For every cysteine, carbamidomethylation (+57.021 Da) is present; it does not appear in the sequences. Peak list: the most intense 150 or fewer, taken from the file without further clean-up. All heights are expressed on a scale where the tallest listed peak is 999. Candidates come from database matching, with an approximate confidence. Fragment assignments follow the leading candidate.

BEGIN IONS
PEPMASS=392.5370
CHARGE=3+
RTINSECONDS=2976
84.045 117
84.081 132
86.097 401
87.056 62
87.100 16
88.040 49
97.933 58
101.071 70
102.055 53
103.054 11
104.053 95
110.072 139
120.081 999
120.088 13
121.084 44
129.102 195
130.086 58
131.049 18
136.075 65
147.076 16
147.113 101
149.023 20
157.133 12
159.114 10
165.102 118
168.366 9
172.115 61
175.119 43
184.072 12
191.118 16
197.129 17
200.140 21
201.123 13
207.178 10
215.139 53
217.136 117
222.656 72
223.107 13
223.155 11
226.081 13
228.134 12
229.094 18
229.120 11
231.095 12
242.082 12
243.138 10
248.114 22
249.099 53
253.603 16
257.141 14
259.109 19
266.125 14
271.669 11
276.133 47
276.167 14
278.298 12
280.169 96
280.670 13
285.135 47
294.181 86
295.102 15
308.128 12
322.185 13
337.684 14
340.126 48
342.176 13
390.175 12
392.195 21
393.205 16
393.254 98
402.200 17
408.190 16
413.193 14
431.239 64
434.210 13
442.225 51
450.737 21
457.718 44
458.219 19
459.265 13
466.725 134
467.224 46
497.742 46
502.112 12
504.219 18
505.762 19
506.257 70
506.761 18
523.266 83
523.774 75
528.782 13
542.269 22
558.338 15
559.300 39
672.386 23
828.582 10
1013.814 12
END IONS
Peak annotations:
* 84.05 = imm Q-NH3
* 84.08 = imm K-NH3
* 86.10 = imm L/I
* 87.06 = imm N
* 87.10 = imm L/I isotope
* 101.07 = imm Q
* 110.07 = imm H
* 120.08 = imm F
* 121.08 = imm F isotope
* 129.10 = y1-H2O+
* 130.09 = y1-NH3+
* 147.11 = y1+
* 200.14 = int NI-CO
* 228.13 = int NI
* 229.09 = int NN
* 257.14 = int HF-CO
* 259.11 = b2-NH3+
* 266.13 = int QH
* 276.13 = b2+
* 285.14 = int HF
* 294.18 = y2+
* 342.18 = int NNI
* 390.18 = b3+
* 413.19 = int QHF
* 431.24 = y3+
* 442.23 = y7-NH3++
* 450.74 = y7++
* 504.22 = b4+
* 506.26 = y8-NH3++
* 506.76 = y8-NH3++ isotope
* 542.27 = y4-NH3+
* 559.30 = y4+
* 672.39 = y5+
Best candidate: FQNNIQHFK (99%)
Chemical formula: C54H78N16O14
Mass error: +0.7 ppm
Explained intensity: 59%
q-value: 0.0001
Protein match: SH3 domain-containing protein (NEMVEDRAFT_v1g195585, A7T2F6)
Location: 2-10
Taxon: Nematostella vectensis
Order taken from the database: F1-Q2

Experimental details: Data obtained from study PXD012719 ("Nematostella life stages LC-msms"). Derived from Nematostella vectensis. Cleavage enzyme: trypsin. Precursors were fragmented using HCD; instrument: Q Exactive.